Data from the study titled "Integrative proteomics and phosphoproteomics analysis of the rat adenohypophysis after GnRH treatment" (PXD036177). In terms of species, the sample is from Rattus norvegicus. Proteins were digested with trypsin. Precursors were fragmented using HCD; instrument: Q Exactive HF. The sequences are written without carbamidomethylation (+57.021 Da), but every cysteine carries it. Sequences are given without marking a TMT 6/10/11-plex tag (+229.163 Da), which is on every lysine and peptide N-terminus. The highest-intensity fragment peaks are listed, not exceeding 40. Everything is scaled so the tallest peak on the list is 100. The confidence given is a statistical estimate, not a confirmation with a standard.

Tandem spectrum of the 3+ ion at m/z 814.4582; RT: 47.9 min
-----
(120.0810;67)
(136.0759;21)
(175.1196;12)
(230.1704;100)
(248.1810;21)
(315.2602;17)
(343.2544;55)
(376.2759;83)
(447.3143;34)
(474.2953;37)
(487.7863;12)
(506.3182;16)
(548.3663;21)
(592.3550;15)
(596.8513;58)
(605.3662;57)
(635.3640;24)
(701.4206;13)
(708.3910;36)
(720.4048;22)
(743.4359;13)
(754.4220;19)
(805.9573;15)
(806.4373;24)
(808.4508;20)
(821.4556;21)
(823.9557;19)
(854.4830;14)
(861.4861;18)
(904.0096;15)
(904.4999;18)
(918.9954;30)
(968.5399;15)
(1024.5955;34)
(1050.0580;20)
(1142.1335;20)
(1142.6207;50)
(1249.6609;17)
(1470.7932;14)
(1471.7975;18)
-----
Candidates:
1. LYEWISIDKDDTGAK (99%)
Share of listed intensity explained: 50% | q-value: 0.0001 | Protein's organism: Rattus norvegicus | Measured neutral mass: 2440.353 Da
Marked peaks: 136.0759 Y immonium | 230.1704 tag ion | 315.2602 a1 | 343.2544 b1 | 376.2759 y1 | 447.3143 y2 | 506.3182 b2 | 596.8513 y7²⁺ | 635.3640 b3 | 720.4048 y5 | 754.4220 y10²⁺ | 808.4508 precursor-H2O³⁺ | 861.4861 b10²⁺ | 904.0096 y12²⁺ | 918.9954 b11²⁺ | 1050.0580 y14²⁺ | 1249.6609 b8